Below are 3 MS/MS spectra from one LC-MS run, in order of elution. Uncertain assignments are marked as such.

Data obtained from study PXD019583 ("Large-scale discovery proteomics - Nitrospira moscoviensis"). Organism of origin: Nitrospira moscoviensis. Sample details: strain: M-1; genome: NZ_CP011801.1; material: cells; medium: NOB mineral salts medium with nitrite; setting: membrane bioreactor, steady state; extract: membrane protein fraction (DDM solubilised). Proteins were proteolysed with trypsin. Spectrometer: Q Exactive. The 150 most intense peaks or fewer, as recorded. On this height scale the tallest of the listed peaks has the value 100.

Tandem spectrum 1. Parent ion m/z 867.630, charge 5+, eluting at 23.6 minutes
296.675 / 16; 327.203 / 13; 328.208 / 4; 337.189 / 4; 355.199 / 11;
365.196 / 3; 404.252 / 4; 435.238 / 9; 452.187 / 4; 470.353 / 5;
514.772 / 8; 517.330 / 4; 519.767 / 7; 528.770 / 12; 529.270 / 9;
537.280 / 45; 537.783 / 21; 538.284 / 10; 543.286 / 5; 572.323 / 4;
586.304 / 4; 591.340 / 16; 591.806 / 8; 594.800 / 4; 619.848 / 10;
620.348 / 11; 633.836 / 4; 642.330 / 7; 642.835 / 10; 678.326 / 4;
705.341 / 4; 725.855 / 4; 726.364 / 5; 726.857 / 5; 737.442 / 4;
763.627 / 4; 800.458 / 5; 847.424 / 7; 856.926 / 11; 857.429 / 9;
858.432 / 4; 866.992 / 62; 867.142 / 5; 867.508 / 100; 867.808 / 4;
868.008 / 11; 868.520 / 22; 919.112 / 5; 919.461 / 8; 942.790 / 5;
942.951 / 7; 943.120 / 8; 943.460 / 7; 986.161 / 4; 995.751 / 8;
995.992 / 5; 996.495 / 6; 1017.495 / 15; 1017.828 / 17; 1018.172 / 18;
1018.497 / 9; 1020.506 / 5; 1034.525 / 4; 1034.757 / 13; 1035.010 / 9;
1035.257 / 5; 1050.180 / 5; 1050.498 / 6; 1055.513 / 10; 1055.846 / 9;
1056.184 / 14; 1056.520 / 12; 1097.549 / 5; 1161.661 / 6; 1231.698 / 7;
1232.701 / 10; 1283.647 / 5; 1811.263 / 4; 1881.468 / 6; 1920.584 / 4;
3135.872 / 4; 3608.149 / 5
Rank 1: TPGVGEHQLHINPQAAKDRGINDGDYVYVDGNPVDRPYR as its M+1 isotope - 65%; TPGVGEHQLHINPQAAKDRGIN(deam)DGDYVYVDGNPVDRPYR - 15%; TPGVGEHQLHINPQ(deam)AAKDRGINDGDYVYVDGNPVDRPYR - 5%
Ions assigned under the best match: 327.203 -> a4 | 328.208 -> a4 M+1 | 337.189 -> b4-H2O | 355.199 -> b4 | 365.196 -> internal HIN | 435.238 -> y3 | 519.767 -> b10-H2O++ | 528.770 -> b10++ | 529.270 -> b10++ M+1 | 537.280 -> y9++ | 537.783 -> y9++ M+1 | 538.284 -> y9++ M+2 | 591.340 -> y4 | 594.800 -> y10++ | 642.330 -> b12++ | 642.835 -> b12++ M+1 | 678.326 -> b7 | 725.855 -> y12++ | 856.926 -> y14++ | 857.429 -> y14++ M+1 | 919.461 -> b9 | 942.951 -> y16++ | 943.460 -> y16++ M+1 | 1017.495 -> y27+++ | 1017.828 -> y27+++ M+1 | 1018.172 -> y27+++ M+2 | 1055.513 -> y28+++ | 1055.846 -> y28+++ M+1 | 1056.184 -> y28+++ M+2 | 1056.520 -> y28+++ M+3 | 1283.647 -> b12

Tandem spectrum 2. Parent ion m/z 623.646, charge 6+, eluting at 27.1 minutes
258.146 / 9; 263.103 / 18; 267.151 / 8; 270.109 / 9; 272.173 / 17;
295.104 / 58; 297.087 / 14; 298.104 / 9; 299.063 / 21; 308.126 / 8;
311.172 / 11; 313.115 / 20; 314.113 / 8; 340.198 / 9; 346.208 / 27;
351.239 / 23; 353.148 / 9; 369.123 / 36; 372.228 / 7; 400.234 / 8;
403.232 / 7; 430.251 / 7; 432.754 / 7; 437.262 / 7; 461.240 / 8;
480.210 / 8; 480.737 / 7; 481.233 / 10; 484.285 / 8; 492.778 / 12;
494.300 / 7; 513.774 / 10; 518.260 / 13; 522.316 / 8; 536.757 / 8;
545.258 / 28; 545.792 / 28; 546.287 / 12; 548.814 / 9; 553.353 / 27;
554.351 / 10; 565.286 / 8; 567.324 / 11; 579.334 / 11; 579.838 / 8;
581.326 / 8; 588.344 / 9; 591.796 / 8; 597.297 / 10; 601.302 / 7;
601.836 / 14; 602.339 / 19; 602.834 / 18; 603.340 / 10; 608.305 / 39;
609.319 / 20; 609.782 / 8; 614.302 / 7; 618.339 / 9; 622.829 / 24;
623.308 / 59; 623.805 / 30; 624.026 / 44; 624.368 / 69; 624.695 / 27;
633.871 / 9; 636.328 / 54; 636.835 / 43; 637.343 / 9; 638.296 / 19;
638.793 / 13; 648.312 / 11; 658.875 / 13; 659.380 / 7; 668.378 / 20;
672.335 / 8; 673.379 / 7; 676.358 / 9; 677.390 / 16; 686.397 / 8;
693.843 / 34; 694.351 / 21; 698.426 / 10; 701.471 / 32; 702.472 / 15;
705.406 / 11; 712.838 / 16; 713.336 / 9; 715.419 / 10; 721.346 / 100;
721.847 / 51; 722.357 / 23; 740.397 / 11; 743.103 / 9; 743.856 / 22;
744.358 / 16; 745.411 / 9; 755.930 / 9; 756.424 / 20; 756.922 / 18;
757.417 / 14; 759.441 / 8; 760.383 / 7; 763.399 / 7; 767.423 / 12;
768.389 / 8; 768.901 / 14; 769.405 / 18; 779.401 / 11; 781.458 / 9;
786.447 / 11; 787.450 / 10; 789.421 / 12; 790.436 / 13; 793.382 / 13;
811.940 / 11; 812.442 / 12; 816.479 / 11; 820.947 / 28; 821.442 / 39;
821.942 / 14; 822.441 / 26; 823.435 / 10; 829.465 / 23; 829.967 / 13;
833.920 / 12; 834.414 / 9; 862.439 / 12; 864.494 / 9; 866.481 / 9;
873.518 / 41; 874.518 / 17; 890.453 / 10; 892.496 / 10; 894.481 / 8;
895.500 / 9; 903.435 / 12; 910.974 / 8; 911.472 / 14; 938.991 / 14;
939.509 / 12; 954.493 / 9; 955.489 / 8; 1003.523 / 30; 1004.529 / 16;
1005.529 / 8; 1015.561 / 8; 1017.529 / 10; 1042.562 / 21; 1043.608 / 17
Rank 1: KHNHTDGLGEEGPN(deam)GEGKPVNFFDNGIGDIRITAK as its M+2 isotope - 50%; KHNHTDGLGEEGPNGEGKPVNFFDN(deam)GIGDIRITAK as its M+2 isotope - 15%; KHNHTDGLGEEGPNGEGKPVNFFDNGIGDIRITAK as its M+3 isotope - 15%; KHNHTDGLGEEGPNGEGKPVN(deam)FFDNGIGDIRITAK as its M+2 isotope - 10%
Source protein: Transporter (NITMOv2_1616, A0A0K2GAS0)
Ions assigned under the best match: 351.239 -> y6++ | 400.234 -> y7-NH3++ | 437.262 -> y8++ | 480.737 -> b9++ | 522.316 -> y10++ | 545.258 -> b10++ | 579.334 -> y11++ | 579.838 -> y11++ M+1 | 609.782 -> b11++ | 623.308 -> prec^6 | 638.296 -> b12++ | 638.793 -> b12++ M+1 | 701.471 -> y6 | 702.472 -> y6 M+1 | 816.479 -> y7 | 873.518 -> y8 | 874.518 -> y8 M+1 | 903.435 -> b8 | 938.991 -> y17++ | 1043.608 -> y10

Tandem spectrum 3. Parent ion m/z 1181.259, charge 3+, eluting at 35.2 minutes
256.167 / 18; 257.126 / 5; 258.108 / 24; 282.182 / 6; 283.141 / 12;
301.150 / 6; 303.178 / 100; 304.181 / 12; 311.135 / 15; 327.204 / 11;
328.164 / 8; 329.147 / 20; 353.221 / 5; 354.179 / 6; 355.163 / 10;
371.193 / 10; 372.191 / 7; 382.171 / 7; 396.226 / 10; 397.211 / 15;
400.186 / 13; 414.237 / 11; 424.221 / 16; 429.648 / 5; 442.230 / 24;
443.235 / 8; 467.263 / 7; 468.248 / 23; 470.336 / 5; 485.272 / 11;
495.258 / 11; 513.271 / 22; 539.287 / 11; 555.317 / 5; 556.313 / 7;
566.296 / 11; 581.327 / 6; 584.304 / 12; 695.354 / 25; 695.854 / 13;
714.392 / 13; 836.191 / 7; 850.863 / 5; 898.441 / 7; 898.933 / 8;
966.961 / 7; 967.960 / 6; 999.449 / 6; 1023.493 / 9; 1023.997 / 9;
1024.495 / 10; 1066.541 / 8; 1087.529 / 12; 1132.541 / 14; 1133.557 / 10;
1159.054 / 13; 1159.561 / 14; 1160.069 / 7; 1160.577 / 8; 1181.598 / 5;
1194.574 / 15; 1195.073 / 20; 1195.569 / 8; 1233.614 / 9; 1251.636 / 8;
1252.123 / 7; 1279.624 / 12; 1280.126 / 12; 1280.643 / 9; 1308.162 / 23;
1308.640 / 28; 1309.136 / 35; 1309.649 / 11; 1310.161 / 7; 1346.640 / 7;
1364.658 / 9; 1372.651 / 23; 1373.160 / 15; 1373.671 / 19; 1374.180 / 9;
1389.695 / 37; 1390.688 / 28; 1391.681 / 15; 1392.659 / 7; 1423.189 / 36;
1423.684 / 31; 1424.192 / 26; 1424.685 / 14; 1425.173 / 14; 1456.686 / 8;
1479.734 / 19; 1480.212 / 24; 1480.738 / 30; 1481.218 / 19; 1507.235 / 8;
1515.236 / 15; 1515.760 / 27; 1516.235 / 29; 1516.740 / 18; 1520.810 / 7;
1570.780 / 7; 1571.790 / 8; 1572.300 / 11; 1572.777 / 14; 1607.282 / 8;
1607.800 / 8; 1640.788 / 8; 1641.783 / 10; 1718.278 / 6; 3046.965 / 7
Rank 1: AAN(deam)AALALTEGGLAAAEIHGYADTRPVMANTTDAGR - 85%
Monoisotopic mass: 3540.7267 Da
Intensity explained: 56%
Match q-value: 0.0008
Source protein: Putative Outer membrane protein, OmpA/MotB family (NITMOv2_0198, A0A0K2G6R5)
Ions assigned: 256.167 -> internal AAL | 258.108 -> b3 | 301.150 -> a4 | 303.178 -> y3 | 304.181 -> y3 M+1 | 311.135 -> b4-H2O | 327.204 -> internal AALA | 329.147 -> b4 | 371.193 -> internal N(deam)AAL | 372.191 -> a5 | 382.171 -> b5-H2O | 400.186 -> b5 | 485.272 -> a6 | 495.258 -> b6-H2O | 513.271 -> b6 | 556.313 -> a7 | 566.296 -> b7-H2O | 584.304 -> b7 | 695.354 -> y13++ | 695.854 -> y13++ M+1 | 898.441 -> y17++ | 966.961 -> y18++ | 1023.493 -> y19++ | 1023.997 -> y19++ M+1 | 1024.495 -> y19++ M+2 | 1132.541 -> y11 | 1159.054 -> y22++ | 1159.561 -> y22++ M+1 | 1160.069 -> y22++ M+2 | 1160.577 -> y22++ M+3 | 1194.574 -> y23++ | 1195.073 -> y23++ M+1 | 1195.569 -> y23++ M+2 | 1279.624 -> y25++ | 1280.126 -> y25++ M+1 | 1308.162 -> y26++ | 1372.651 -> y27++ | 1373.160 -> y27++ M+1 | 1373.671 -> y27++ M+2 | 1374.180 -> y27++ M+3 | 1389.695 -> y13 | 1390.688 -> y13 M+1 | 1391.681 -> y13 M+2 | 1423.189 -> y28++ | 1423.684 -> y28++ M+1 | 1424.192 -> y28++ M+2 | 1424.685 -> y28++ M+3 | 1479.734 -> y29++ | 1515.236 -> y30++ | 1571.790 -> y31++ | 1572.300 -> y31++ M+1 | 1607.282 -> y32++